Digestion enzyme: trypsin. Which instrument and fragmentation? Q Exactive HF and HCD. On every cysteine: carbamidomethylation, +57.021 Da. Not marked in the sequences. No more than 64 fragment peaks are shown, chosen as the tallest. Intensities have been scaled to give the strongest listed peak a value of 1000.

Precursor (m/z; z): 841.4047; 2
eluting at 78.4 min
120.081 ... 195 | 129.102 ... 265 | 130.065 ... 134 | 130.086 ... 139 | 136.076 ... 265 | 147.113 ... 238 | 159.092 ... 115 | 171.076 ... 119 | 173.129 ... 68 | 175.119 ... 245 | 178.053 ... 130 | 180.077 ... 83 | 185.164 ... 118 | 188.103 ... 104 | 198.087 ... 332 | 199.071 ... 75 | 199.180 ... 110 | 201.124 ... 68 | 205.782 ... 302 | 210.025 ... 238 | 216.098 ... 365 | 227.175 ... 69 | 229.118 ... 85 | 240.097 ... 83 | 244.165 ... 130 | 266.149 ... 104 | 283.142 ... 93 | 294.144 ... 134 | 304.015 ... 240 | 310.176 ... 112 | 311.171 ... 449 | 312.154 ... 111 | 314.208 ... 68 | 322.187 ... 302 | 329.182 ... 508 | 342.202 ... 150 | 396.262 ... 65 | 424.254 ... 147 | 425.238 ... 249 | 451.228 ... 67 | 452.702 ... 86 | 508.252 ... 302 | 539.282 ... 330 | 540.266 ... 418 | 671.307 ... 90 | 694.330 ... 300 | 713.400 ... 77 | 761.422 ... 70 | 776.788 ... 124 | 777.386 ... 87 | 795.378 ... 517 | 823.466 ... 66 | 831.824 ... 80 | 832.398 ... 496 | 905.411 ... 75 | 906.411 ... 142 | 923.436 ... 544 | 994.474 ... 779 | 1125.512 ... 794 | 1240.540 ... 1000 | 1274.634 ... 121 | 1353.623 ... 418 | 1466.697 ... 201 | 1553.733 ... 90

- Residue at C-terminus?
  Arginine, written R.

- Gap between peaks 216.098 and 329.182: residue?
  Taking the difference yields 113.084, in agreement with leucine or isoleucine (L/I), residue mass 113.084.

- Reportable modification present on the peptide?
  No.

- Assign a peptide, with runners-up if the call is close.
  QSLLDMAQTWGEFR (high)

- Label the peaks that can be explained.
  - 120.081: Imm-F
- 159.092: Imm-W
- 173.129: SL-CO internal
- 175.119: y1
- 188.103: a2
- 198.087: b2-H2O
- 199.071: b2-NH3
- 199.180: LL-CO internal
- 201.124: SL internal
- 216.098: b2
- 227.175: LL internal
- 229.118: LD internal
- 311.171: b3-H2O
- 312.154: b3-NH3
- 314.208: SLL internal
- 322.187: y2
- 329.182: b3
- 342.202: LLD internal
- 424.254: b4-H2O
- 425.238: b4-NH3
- 451.228: y3
- 508.252: y4
- 539.282: b5-H2O
- 540.266: b5-NH3
- 671.307: b6-NH3
- 694.330: y5
- 795.378: y6
- 832.398: parent-H2O++
- 906.411: y7-NH3
- 923.436: y7
- 994.474: y8
- 1125.512: y9
- 1240.540: y10
- 1353.623: y11
- 1466.697: y12
- 1553.733: y13

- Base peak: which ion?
  At m/z 1240.540: y10, corresponding to the last 10 residues (DMAQTWGEFR), charge 1+.